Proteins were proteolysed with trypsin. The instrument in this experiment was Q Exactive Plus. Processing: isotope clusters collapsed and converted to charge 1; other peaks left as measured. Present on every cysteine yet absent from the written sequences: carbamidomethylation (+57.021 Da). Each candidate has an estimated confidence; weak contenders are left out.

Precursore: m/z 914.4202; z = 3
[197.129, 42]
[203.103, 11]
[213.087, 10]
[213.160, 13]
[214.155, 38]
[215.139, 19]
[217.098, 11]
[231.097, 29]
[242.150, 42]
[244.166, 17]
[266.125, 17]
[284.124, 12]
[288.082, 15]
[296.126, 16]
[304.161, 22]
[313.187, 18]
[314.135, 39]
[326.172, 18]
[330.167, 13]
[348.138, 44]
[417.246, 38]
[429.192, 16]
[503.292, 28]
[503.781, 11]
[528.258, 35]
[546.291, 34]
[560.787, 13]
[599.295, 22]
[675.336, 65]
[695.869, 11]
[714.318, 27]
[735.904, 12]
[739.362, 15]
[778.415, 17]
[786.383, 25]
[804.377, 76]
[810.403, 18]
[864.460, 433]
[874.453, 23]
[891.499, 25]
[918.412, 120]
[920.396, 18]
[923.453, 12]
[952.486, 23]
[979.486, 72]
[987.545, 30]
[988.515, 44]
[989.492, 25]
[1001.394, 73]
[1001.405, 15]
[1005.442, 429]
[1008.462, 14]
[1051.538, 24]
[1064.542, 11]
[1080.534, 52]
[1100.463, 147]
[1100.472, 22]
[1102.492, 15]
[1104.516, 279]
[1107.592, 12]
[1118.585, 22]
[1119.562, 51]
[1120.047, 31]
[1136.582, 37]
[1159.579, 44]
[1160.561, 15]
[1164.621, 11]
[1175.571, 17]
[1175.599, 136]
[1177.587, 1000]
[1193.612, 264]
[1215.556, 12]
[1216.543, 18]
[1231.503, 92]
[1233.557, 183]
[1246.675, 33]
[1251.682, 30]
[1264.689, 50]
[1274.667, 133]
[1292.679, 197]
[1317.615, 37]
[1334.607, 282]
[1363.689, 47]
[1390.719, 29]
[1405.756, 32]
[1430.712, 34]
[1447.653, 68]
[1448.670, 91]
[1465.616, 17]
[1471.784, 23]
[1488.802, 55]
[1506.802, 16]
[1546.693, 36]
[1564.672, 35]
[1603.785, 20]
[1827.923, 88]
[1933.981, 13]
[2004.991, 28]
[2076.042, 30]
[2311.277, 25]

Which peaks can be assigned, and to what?
m/z 242.150: int(GAL)
m/z 266.125: b3
m/z 288.082: int(DN[+0.9840]G)
m/z 296.126: int(PTD-H2O)
m/z 314.135: int(PTD)
m/z 429.192: b4
m/z 503.292: y5
m/z 528.258: b5
m/z 599.295: b6
m/z 714.318: b7
m/z 864.460: y8
m/z 979.486: y9
m/z 1001.394: b10
m/z 1080.534: y10
m/z 1100.463: b11
m/z 1159.579: y11-H2O
m/z 1160.561: y11-NH3
m/z 1177.587: y11
m/z 1231.503: b12
m/z 1363.689: y13
m/z 1465.616: b14
m/z 1564.672: b15

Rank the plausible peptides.
1) GHAYVADN[+0.9840]GDVMFSVPTDPTYGALSR - probable, 95%